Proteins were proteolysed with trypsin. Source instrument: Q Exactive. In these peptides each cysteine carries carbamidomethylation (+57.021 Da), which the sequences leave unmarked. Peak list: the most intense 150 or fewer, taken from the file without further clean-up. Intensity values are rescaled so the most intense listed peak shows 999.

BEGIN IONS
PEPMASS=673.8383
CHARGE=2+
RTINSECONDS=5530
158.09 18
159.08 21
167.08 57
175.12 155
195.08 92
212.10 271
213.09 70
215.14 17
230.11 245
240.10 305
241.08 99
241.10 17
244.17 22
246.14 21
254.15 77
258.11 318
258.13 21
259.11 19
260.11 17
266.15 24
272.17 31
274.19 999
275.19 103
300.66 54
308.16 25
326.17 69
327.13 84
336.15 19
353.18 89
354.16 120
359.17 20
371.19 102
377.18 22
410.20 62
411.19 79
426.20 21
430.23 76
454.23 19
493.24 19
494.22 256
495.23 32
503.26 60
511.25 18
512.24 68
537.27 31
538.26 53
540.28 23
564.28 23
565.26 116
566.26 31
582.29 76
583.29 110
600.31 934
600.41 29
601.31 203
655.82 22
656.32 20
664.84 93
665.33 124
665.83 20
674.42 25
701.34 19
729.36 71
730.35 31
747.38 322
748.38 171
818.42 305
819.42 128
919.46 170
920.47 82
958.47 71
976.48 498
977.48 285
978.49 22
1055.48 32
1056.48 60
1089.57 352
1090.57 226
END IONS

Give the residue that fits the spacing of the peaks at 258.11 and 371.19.
The gap is 113.08, which matches leucine or isoleucine (L/I), residue mass 113.08.

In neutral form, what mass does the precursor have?
1345.662 Da [(m/z − 1.00728) × 2].

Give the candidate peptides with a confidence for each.
QEIGTAFPGGDVR - confident, 99%

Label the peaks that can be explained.
158.09 [y1-NH3], 159.08 [int GT], 175.12 [y1], 212.10 [int PGG], 230.11 [a2], 240.10 [b2-H2O], 241.08 [b2-NH3], 241.10 [b2-H2O M+1], 258.11 [b2], 259.11 [b2 M+1], 274.19 [y2], 275.19 [y2 M+1], 300.66 [y6 2+], 327.13 [int PGGD], 353.18 [b3-H2O], 354.16 [b3-NH3], 359.17 [int FPGG], 371.19 [b3], 377.18 [int GTAF], 410.20 [b4-H2O], 411.19 [b4-NH3], 426.20 [int PGGDV], 503.26 [y5], 511.25 [b5-H2O], 512.24 [b5-NH3], 582.29 [b6-H2O], 583.29 [y6-NH3], 664.84 [prec-H2O 2+], 665.33 [prec-H2O 2+ M+1], 665.83 [prec-H2O 2+ M+2], 729.36 [b7-H2O], 818.42 [y8], 819.42 [y8 M+1], 919.46 [y9], 920.47 [y9 M+1], 976.48 [y10], 977.48 [y10 M+1], 978.49 [y10 M+2], 1055.48 [b11-H2O], 1089.57 [y11], 1090.57 [y11 M+1]

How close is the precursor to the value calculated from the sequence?
Calculation gives m/z 673.8386, hence an error of -0.4 ppm.

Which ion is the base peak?
It is y2 at m/z 274.19: the last 2 residues (VR), charge 1+.